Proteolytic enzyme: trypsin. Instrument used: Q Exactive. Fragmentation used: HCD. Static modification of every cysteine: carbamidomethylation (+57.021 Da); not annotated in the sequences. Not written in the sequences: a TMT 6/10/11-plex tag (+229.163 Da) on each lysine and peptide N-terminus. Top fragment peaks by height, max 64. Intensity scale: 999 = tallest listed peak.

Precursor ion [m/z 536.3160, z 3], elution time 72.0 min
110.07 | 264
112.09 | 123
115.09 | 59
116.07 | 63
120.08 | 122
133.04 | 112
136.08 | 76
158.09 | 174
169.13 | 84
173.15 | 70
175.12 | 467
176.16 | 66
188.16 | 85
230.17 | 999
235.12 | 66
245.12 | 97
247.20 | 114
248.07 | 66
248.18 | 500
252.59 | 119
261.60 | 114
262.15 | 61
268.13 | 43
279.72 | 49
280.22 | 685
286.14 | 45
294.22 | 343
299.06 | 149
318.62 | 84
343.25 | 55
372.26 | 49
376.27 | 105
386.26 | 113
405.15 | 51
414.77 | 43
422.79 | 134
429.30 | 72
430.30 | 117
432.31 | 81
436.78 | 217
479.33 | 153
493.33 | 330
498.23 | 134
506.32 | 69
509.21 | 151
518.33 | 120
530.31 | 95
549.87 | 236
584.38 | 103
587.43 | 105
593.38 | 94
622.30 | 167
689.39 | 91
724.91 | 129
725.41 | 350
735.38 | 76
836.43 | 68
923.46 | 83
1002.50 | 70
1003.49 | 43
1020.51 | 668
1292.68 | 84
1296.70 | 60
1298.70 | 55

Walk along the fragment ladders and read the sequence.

With m/z 536.3160 and charge 3+, the precursor has a neutral mass of 1605.926 Da.

With water plus a proton (19.018) as the starting point, the y ladder from the C-terminus reads:
y1 175.12: +156.10 = R
y2 262.15: +87.03 = S
y4 509.21: +247.06 = a gap, perhaps C(+57.02) + S
y5 622.30: +113.09 = L/I
y6 735.38: +113.08 = L/I
y7 836.43: +101.05 = T
y8 923.46: +87.03 = S
y9 1020.51: +97.05 = P
From the end of the y ladder to the whole peptide (MH+): 586.42 = K(+229.16) with the terminal +229.16

From these steps alone: KPSTLL[247.06]SR. Read L as L or I.

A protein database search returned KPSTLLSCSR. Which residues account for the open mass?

SC(cam) weighs 247.063, for the gap of 247.06.
Peptide mass: 1605.928 Da (calculated).

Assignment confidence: confident
Fragment ions:
ion	m/z
immonium R-NH3	112.09
immonium C(cam)	133.04
y1-NH3	158.09
y1	175.12
cleaved tag	230.17
y2-NH3	245.12
y2	262.15
internal-PST-H2O	268.13
internal-PST	286.14
b1++	294.22
b3++	386.26
y3-NH3	405.15
b4++	436.78
b5++	493.33
y4	509.21
prec-H2O+++	530.31
b6++	549.87
b7-H2O++	584.38
b1	587.43
b7++	593.38
y5	622.30
y6	735.38
y7	836.43
y8	923.46
y9-H2O	1002.50
y9-NH3	1003.49
y9	1020.51